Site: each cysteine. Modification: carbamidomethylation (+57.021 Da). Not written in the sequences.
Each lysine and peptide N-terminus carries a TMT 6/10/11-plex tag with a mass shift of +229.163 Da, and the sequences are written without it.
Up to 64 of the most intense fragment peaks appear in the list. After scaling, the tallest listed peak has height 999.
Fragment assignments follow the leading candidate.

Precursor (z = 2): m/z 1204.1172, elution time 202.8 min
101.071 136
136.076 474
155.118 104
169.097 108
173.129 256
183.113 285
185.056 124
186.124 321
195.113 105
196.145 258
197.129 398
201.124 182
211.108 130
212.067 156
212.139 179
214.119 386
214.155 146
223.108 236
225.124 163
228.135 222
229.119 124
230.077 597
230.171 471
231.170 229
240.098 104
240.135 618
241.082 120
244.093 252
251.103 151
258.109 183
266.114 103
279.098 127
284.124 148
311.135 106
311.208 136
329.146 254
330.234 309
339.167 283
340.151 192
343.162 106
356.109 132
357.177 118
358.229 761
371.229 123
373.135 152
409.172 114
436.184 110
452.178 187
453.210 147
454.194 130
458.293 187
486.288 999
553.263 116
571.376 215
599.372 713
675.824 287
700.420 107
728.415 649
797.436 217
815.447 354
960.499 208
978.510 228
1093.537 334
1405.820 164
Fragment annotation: [(231.170, "y2"), (358.229, "b1"), (486.288, "b2"), (599.372, "b3"), (728.415, "b4"), (815.447, "b5"), (978.510, "b6"), (1093.537, "b7"), (371.229, "y4-18"), (797.436, "b5-18"), (960.499, "b6-18"), (330.234, "a1"), (458.293, "a2"), (571.376, "a3"), (700.420, "a4"), (329.146, "int(DNV)"), (339.167, "int(QEV-18)"), (343.162, "int(IDN)"), (357.177, "int(QEV)"), (373.135, "int(DQE)"), (101.071, "imm(Q)"), (136.076, "imm(Y)"), (230.171, "cleaved tag")]
Sequence: QQIESYDQEVQIDNVGTVL (prob. 90%)
Modifications: only the fixed ones | Matched intensity: 48% | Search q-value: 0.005 | Protein: ATP synthase subunit alpha, chloroplastic (atpA, Q4G397) | Residues: 15-33 | Protein's organism: Emiliania huxleyi | Measured neutral mass: 2406.220 Da | Peptide ends: one end was not made by the enzyme | Residues whose order the peaks leave open: Q8-T17, V18-L19

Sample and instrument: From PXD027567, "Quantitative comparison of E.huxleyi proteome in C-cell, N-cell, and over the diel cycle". The origin of the sample is Emiliania huxleyi. Digestion protease: trypsin. Instrument: Q Exactive HF; fragmentation: HCD.